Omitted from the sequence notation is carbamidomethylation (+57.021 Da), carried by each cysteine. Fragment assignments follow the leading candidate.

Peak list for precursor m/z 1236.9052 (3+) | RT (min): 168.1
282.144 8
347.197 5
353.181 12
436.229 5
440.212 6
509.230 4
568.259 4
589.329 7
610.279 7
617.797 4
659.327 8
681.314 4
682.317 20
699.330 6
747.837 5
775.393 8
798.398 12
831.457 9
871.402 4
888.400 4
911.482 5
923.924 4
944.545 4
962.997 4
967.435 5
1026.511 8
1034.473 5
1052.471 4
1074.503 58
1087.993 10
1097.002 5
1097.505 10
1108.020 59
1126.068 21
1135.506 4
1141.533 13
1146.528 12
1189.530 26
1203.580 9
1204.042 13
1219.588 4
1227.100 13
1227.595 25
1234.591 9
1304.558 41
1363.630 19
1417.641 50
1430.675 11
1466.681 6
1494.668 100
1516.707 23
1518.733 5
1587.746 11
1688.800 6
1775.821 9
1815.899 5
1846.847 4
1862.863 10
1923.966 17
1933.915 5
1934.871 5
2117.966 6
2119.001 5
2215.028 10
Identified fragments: 589.329 (y5) | 775.393 (y7) | 1074.503 (y10) | 1189.530 (y11) | 1304.558 (y12) | 1417.641 (y13) | 1516.707 (y14) | 1587.746 (y15) | 1688.800 (y16) | 1862.863 (y18) | 2117.966 (y21) | 2215.028 (y22) | 1108.020 (y22++) | 659.327 (b5) | 871.402 (b7) | 1034.473 (b8) | 1135.506 (b9) | 568.259 (b9++) | 1234.591 (b10) | 617.797 (b10++) | 1363.630 (b11) | 682.317 (b11++) | 1494.668 (b12) | 747.837 (b12++) | 1775.821 (b15) | 888.400 (b15++) | 1846.847 (b16) | 923.924 (b16++) | 967.435 (b17++) | 1097.002 (b20++) | 1146.528 (b21++) | 509.230 (b8-NH3++) | 1430.675 (b12-CH4SO) | 1052.471 (b19-H2O++) | 1087.993 (b20-H2O++) | 1466.681 (a12) | 282.144 (internal-PP(ox)A) | 353.181 (internal-PP(ox)AA) | 440.212 (internal-PP(ox)AAS) | 1097.505 (b20++ iso1)
Match: M(ox)QNLRPDYTVEMPP(ox)AASSTAVLDDPSDADLEATR
Certainty: tentative
Competing matches: M(ox)QNLRPDYTVEMP(ox)PAASSTAVLDDPSDADLEATR, speculative

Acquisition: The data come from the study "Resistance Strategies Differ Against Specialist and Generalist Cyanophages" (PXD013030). Recorded for this sample: organism: Synechococcus; treatment: uninfected. Digest: trypsin. Recorded with HCD fragmentation (instrument: Q Exactive).